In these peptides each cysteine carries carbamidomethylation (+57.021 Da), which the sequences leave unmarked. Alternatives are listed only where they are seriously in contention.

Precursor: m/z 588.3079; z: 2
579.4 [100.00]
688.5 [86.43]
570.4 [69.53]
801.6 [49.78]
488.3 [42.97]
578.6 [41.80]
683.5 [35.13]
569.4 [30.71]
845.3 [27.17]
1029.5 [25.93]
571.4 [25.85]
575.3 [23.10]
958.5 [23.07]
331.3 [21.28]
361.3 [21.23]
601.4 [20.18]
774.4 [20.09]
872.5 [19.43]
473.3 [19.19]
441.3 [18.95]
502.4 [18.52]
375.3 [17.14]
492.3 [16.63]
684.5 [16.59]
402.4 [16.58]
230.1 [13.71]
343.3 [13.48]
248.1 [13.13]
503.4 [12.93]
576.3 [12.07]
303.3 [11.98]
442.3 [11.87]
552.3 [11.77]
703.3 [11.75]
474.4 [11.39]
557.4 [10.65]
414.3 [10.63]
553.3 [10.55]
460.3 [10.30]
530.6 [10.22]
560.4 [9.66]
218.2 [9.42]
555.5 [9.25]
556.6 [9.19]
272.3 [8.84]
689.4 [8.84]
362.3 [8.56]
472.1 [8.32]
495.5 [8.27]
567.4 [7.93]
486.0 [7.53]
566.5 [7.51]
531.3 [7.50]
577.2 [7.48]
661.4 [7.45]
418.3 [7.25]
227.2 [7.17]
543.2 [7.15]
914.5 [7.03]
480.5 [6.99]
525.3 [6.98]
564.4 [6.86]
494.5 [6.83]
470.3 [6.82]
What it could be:
1. GDMALSQAALAK	very strong
Elemental formula: C49H86N14O17S | Calculated monoisotopic mass: 1174.6016 Da | Precursor mass error: -0.3 ppm | Intensity explained: 49%
Identified fragments:
- y2, 218.2
- y3, 331.3
- b4, 375.3
- y4, 402.4
- a5, 460.3
- b5-H2O, 470.3
- y5, 473.3
- b5, 488.3
- y10++, 502.4
- b6, 575.3
- parent-H2O++, 579.4
- y6, 601.4
- y7, 688.5
- y7 13C, 689.4
- b7, 703.3
- b8, 774.4
- y8, 801.6
- b9, 845.3
- y9, 872.5
- b10, 958.5
- b11, 1029.5

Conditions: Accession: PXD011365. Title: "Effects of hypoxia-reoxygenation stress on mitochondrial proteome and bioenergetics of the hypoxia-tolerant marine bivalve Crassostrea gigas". The sample was prepared from Magallana gigas. Experimental condition: material: gill mitochondria; extract: phosphoprotein-enriched mitochondrial proteins. The digesting enzyme was trypsin. Acquired with CID fragmentation. Expect fragment mass errors of up to 0.5 m/z.